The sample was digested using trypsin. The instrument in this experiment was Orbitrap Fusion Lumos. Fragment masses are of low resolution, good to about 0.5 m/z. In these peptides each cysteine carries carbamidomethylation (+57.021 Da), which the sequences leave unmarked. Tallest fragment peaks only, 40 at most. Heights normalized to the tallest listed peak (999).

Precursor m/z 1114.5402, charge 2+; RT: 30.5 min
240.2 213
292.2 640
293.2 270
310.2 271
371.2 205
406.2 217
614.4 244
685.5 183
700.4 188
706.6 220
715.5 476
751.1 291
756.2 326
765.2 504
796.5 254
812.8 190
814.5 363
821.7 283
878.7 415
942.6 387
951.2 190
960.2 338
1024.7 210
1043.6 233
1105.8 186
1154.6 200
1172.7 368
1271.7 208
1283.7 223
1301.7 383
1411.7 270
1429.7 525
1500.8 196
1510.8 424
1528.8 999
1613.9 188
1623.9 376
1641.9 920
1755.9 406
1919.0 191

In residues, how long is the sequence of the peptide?
Peptide length = 18 residues.

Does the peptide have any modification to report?
No, none.

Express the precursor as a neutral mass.
Neutral mass = 2 × (m/z − 1.00728) = 2227.066 Da.

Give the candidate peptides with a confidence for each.
EKLQDAEKTEEQVINYQY
Confidence: 0.99

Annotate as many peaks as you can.
240.2 (b2-H2O), 292.2 (y2-H2O), 310.2 (y2), 371.2 (b3), 614.4 (b5), 685.5 (b6), 700.4 (y5), 715.5 (b12²⁺), 765.2 (b13²⁺), 796.5 (b7-H2O), 814.5 (b7), 821.7 (b14²⁺), 878.7 (b15²⁺), 942.6 (b8), 960.2 (b16²⁺), 1043.6 (b9), 1105.8 (precursor-H2O²⁺), 1154.6 (b10-H2O), 1172.7 (b10), 1283.7 (b11-H2O), 1301.7 (b11), 1411.7 (b12-H2O), 1429.7 (b12), 1500.8 (a13), 1510.8 (b13-H2O), 1528.8 (b13), 1613.9 (a14), 1623.9 (b14-H2O), 1641.9 (b14), 1755.9 (b15), 1919.0 (b16)

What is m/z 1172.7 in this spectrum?
The ion b10 accounts for m/z 1172.7: the first 10 residues (EKLQDAEKTE), charge 1+.

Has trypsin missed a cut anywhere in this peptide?
Uncut after K2 and K8; total 2.

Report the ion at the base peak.
m/z 1528.8 is labelled b13, which refers to the first 13 residues (EKLQDAEKTEEQV), charge 1+.

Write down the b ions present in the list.
b3, b5, b6, b7, b8, b9, b10, b11, b12, b13, b14, b15 and b16.